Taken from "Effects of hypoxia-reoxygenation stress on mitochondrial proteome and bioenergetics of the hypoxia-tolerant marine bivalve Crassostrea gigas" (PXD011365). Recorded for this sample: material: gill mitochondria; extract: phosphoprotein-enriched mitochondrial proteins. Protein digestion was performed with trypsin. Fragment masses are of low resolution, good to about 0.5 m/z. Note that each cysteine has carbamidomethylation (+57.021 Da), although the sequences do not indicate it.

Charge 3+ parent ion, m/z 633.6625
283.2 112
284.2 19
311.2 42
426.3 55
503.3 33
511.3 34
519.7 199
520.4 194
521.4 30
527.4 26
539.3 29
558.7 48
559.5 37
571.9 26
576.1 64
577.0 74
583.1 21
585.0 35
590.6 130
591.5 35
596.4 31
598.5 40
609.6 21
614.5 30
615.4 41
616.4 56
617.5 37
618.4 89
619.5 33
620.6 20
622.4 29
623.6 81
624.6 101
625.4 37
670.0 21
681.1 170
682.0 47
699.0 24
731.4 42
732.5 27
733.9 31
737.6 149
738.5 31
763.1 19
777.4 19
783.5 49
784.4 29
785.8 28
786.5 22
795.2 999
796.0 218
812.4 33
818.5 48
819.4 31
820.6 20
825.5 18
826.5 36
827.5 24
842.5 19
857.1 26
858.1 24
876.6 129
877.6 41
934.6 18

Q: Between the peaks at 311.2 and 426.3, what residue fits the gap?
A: Difference 115.1, in line with aspartate (D) (residue mass 115.0).

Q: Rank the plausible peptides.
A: FYDIDEGKISIDGVSLK
ID confidence: 0.99

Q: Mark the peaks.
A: 283.2 = a2+; 311.2 = b2+; 426.3 = b3+; 503.3 = y5+; 539.3 = b4+; 618.4 = y6+; 619.5 = y6+ iso1; 623.6 = y12++; 681.1 = y13++; 699.0 = b12++; 737.6 = y14++; 783.5 = b6+; 784.4 = b6+ iso1; 795.2 = y15++; 818.5 = y8+; 819.4 = y8+ iso1; 876.6 = y16++

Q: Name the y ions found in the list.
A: y5, y6, y8, y12, y13, y14, y15 and y16.

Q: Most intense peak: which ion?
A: The peak at m/z 795.2 is y15++: the last 15 residues (DIDEGKISIDGVSLK), charge 2+.

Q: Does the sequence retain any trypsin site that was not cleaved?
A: Number missed: 1, directly after K8.

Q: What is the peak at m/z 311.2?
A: Ion: b2+. m/z: 311.2. Corresponds to the first 2 residues (FY), charge 1+.